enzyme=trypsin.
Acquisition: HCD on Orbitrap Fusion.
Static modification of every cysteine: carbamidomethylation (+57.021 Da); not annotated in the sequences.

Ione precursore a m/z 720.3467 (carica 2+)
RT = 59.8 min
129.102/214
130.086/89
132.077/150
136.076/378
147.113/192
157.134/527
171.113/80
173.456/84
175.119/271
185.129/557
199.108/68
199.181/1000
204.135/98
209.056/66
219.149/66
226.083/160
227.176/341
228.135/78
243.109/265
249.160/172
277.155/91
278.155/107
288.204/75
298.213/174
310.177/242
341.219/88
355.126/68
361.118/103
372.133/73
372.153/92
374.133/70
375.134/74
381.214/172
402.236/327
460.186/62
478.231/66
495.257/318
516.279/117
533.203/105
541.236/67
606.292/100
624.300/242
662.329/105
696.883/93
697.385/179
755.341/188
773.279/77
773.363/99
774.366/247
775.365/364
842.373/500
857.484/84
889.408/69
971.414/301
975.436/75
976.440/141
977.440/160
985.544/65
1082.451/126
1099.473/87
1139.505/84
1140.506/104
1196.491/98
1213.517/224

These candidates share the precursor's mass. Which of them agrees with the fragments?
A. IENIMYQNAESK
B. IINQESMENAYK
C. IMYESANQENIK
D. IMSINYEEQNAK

IINQESMENAYK (B). Compare the matched b and y ions: 1 for A, 12 for B, 1 for C and 1 for D.

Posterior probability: 99%
Peak identities: y1-H2O at 129.102, y1-NH3 at 130.086, imm. Y at 136.076, y1 at 147.113, a2 at 199.181, b2 at 227.176, int. IN at 228.135, int. NQ at 243.109, y2 at 310.177, b3 at 341.219, int. NQE at 372.153, int. MEN at 375.134, y3 at 381.214, y4-NH3 at 478.231, y4 at 495.257, y9-H2O(2+) at 541.236, y5-H2O at 606.292, y5 at 624.300, y6 at 755.341, y7 at 842.373, y8 at 971.414, y9-NH3 at 1082.451, y9 at 1099.473, y10-NH3 at 1196.491, y10 at 1213.517